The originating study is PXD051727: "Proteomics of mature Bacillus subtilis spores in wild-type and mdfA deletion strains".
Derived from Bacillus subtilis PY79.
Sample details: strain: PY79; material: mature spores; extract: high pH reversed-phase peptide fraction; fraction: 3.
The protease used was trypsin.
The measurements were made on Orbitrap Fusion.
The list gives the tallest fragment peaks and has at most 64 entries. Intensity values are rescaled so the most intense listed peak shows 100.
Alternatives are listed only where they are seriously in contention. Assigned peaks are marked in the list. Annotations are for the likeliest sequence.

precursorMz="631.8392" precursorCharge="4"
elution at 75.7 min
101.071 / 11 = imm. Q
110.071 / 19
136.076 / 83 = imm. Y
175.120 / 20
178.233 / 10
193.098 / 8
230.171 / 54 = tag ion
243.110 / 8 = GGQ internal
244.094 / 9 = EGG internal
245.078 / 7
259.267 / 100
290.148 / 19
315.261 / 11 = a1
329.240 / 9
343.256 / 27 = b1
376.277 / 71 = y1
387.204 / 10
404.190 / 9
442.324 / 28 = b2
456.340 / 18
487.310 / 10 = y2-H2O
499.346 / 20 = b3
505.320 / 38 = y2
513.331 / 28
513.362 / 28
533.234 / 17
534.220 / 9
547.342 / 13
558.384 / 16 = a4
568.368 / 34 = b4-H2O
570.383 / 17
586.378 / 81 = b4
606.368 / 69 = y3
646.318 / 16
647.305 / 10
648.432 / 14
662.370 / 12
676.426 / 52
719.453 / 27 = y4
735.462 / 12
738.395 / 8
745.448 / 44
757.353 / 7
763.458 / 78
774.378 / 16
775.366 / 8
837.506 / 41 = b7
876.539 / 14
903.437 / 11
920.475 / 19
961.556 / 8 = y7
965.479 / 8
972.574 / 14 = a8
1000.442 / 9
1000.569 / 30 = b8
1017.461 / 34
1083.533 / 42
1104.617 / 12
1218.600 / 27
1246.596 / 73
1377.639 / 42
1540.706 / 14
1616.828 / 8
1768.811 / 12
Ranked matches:
1) (tmt)-LVGSPPGYVGYDEGGQLTEK(tmt) - 99%
Calculated monoisotopic mass: 2523.3263 Da; Share of listed intensity explained: 42%; Bonds covered: 11 of 19; Protein match: Negative regulator of genetic competence ClpC/MecB (clpC, P37571); Precursor neutral mass: 2523.328 Da; Residues the ladder does not order: P5-G7, V9-E13, G14-Q16